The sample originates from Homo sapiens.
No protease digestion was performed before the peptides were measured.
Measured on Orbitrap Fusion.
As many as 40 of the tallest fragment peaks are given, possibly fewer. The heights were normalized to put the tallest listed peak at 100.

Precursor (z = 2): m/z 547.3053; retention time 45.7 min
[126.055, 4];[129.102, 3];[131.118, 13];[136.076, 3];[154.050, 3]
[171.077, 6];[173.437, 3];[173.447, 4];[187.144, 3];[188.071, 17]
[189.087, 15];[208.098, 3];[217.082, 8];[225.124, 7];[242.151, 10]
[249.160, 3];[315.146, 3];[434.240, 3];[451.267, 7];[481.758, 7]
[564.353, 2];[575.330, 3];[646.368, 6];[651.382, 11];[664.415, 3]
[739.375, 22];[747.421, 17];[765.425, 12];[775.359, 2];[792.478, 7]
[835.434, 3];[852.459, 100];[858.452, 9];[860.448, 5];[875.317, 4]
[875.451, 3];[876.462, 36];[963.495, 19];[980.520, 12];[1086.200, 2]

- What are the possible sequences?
  LQSNSIYRL 99%

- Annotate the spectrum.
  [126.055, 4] n/a;[129.102, 3] n/a;[131.118, 13] n/a;[136.076, 3] imm. Y;[154.050, 3] n/a
[171.077, 6] n/a;[173.437, 3] n/a;[173.447, 4] n/a;[187.144, 3] n/a;[188.071, 17] n/a
[189.087, 15] n/a;[208.098, 3] n/a;[217.082, 8] n/a;[225.124, 7] b_2-17;[242.151, 10] b_2
[249.160, 3] n/a;[315.146, 3] n/a;[434.240, 3] y_3-17;[451.267, 7] y_3;[481.758, 7] b_8^2+
[564.353, 2] y_4;[575.330, 3] n/a;[646.368, 6] n/a;[651.382, 11] y_5;[664.415, 3] n/a
[739.375, 22] n/a;[747.421, 17] y_6-18;[765.425, 12] y_6;[775.359, 2] n/a;[792.478, 7] n/a
[835.434, 3] y_7-17;[852.459, 100] y_7;[858.452, 9] n/a;[860.448, 5] n/a;[875.317, 4] n/a
[875.451, 3] n/a;[876.462, 36] n/a;[963.495, 19] y_8-17;[980.520, 12] y_8;[1086.200, 2] n/a